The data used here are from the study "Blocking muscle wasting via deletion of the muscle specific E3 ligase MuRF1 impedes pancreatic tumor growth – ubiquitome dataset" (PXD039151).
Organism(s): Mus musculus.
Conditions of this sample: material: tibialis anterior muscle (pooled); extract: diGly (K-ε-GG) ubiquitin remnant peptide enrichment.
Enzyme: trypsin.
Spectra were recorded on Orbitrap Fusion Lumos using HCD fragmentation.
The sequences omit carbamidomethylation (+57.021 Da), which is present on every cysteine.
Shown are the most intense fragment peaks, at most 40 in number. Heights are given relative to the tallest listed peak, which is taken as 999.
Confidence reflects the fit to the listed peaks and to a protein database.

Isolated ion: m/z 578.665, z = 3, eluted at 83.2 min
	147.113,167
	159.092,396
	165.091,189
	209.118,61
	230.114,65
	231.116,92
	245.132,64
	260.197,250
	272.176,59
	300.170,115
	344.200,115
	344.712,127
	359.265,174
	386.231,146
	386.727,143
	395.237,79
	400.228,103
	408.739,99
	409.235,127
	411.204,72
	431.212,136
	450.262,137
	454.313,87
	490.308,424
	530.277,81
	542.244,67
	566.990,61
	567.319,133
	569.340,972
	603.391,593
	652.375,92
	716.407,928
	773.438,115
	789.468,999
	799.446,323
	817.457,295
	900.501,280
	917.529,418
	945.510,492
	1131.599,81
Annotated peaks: 147.113 y1 +K; 260.197 y2 +L; 359.265 y3 +V; 490.308 y4 +M; 603.391 y5 +L; 789.468 y6 +W; 395.237 y6 2+; 917.529 y7 +Q; 454.313 b4; 569.340 b5 +D; 716.407 b6 +F; 817.457 b7 +T; 409.235 b7 2+; 945.510 b8 +Q; 1131.599 b9 +W; 386.727 y6-NH3 2+; 900.501 y7-NH3; 799.446 b7-H2O; 400.228 b7-H2O 2+; 230.114 int. TQ; 231.116 int. MV; 245.132 int. LM; 272.176 int. WL-CO; 300.170 int. WL; 344.200 int. LMV; 431.212 int. WLM; 530.277 int. WLMV; 159.092 W immonium
First choice: LRALDFTQWLMVLK (0.99)
Mods: none
Calculated mass: 1732.9698 Da
Backbone bonds with an ion: 10 of 13
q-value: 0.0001
Organism: Mus musculus
Precursor neutral mass: 1732.973 Da